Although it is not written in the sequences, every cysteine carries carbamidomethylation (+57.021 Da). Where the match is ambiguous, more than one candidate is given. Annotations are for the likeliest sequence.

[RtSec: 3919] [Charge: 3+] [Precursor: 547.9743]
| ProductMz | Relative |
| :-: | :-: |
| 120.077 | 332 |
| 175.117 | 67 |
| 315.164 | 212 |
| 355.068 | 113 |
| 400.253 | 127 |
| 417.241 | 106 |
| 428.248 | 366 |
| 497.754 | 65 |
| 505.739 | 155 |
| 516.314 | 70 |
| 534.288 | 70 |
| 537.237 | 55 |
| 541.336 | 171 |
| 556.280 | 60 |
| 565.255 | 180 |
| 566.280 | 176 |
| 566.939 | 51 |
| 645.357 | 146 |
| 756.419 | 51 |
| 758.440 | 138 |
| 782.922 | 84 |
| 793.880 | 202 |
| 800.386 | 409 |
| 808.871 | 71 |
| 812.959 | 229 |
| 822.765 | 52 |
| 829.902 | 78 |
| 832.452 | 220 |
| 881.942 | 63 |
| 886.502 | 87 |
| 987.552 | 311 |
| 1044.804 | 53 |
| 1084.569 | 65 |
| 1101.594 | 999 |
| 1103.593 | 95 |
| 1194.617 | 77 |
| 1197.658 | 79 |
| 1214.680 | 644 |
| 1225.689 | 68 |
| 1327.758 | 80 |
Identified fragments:
| m/z | ion |
|---|---|
| 175.12 | y_1 |
| 417.24 | y_3 |
| 516.31 | y_4 |
| 645.36 | y_5 |
| 758.44 | y_6 |
| 886.50 | y_7 |
| 987.55 | y_8 |
| 1101.59 | y_9 |
| 1214.68 | y_10 |
| 1327.76 | y_11 |
| 315.16 | b_3 |
| 428.25 | b_4 |
| 541.34 | b_5 |
| 756.42 | b_7 |
| 1225.69 | b_11 |
| 1084.57 | y_9-NH3 |
| 1197.66 | y_10-NH3 |
| 400.25 | a_4 |
Proposed sequence: ISNLLNTQIEVLER (0.99)
Modified residues: none
Molecular formula: C71H124N20O24
Calculated mass: 1640.9097 Da
Mass error: -5.3 ppm
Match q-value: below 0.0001
Protein: Vitamin B12-dependent ribonucleotide reductase (CPM_1941, A0A1N5WV52)
Protein positions: 173-186

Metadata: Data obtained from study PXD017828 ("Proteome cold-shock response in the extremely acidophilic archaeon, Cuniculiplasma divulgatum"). Species: Cuniculiplasma divulgatum. Experimental condition: strain: S5 (JCM 30642T); material: cells; medium: modified DSMZ medium 88. The peptides result from digestion with trypsin.